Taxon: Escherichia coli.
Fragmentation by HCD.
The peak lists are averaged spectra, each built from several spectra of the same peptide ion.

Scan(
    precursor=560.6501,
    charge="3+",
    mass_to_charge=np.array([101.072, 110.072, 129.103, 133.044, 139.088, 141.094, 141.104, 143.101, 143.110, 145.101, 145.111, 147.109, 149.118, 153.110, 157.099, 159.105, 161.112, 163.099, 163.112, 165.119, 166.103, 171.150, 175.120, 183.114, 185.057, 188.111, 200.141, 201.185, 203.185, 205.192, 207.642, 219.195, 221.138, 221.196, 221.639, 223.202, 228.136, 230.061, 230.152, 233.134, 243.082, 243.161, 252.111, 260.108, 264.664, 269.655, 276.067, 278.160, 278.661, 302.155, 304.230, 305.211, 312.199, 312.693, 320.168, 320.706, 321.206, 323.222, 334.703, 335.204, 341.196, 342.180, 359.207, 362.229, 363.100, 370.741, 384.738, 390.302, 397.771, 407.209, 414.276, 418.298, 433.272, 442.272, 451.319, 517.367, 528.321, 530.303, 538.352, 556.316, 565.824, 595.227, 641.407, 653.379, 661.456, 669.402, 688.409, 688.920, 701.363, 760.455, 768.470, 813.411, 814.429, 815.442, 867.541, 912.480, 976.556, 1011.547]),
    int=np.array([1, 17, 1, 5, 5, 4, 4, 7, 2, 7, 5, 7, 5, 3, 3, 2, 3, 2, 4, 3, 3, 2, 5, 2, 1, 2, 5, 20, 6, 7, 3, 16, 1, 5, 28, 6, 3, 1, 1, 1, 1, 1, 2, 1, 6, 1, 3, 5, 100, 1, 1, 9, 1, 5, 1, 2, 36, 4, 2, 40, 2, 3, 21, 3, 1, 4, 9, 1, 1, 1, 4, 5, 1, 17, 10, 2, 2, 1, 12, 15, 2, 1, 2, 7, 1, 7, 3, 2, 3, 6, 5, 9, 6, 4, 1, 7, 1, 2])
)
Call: [+304.2054]-HNIVVC[+57.0215]DSK[+304.2054] (very strong)
Modifications: an iTRAQ 8-plex tag on the N-terminus, carbamidomethylation on C6 and an iTRAQ 8-plex tag on K9
Formula: C58[13C]14H122N20[15N]2O21S
Intensity explained: 52%
Backbone bonds with an ion: 8 of 8
Explained peaks: imm H 110.072, imm C(cam) 133.044, internal-NI-CO 200.141, b1(2+) 221.639, internal-NI 228.136, internal-VC[+57.0215] 260.108, b2-H2O(2+) 269.655, internal-C[+57.0215]D 276.067, b2(2+) 278.661, intact tag 305.211, b3(2+) 335.204, internal-C[+57.0215]DS 363.100, b4(2+) 384.738, y4(2+) 407.209, a1 414.276, b1 442.272, y1 451.319, a2 528.321, y2 538.352, b2 556.316, a3 641.407, y3 653.379, b3 669.402, b4 768.470, y4 813.411, b5 867.541, y5 912.480, y6 1011.547